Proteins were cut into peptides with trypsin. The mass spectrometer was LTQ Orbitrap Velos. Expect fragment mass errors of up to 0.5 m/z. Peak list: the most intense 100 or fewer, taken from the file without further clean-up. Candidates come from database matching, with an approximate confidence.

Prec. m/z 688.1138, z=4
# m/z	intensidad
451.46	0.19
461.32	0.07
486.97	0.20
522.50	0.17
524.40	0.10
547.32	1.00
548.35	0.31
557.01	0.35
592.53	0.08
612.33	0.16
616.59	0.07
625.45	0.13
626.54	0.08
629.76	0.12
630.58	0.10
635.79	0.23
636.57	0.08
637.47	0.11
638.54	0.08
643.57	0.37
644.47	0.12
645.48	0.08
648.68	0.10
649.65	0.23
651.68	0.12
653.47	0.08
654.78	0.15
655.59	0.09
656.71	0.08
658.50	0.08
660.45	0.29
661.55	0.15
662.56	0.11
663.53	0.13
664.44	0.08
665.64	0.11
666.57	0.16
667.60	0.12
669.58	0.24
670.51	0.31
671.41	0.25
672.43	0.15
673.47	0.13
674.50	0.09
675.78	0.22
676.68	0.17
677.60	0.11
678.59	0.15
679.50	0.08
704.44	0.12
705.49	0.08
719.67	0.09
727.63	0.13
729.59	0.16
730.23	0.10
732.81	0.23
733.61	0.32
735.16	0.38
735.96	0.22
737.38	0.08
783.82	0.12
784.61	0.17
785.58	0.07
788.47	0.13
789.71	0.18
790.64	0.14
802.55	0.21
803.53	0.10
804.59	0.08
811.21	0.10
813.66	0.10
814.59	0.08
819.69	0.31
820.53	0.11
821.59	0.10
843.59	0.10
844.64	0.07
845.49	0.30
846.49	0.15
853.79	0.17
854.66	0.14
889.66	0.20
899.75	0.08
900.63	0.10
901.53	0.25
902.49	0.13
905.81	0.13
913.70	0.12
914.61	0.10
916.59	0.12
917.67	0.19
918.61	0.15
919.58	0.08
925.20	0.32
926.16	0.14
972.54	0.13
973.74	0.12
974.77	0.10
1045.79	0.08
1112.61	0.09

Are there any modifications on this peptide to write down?
No, nothing to report.

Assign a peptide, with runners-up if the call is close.
FAGDLGQLVAAQNPALAPVAGQIPSDTK
Estimated probability: 0.99
Also possible: none in contention

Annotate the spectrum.
547.32: y5 | 660.45: y6 | 788.47: y7 | 845.49: y8 | 916.59: y9 | 1112.61: y11 | 557.01: y11^2 | 592.53: y12^2 | 889.66: y18^2 | 925.20: y19^2 | 802.55: b8 | 901.53: b9 | 972.54: b10 | 643.57: b13^2 | 727.63: b15^2 | 819.69: b17^2 | 917.67: b19^2 | 1045.79: b22^2 | 548.35: y5 isotope | 661.55: y6 isotope | 803.53: b8 isotope | 846.49: y8 isotope | 902.49: b9 isotope

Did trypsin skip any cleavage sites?
Missed cleavages: none.

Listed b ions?
b8, b9, b10, b13, b15, b17, b19 and b22.

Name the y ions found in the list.
y5, y6, y7, y8, y9, y11, y12, y18 and y19.

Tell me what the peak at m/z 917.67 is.
The peak at m/z 917.67 is assigned to b19^2, which represents the first 19 residues (FAGDLGQLVAAQNPALAPV), charge 2+.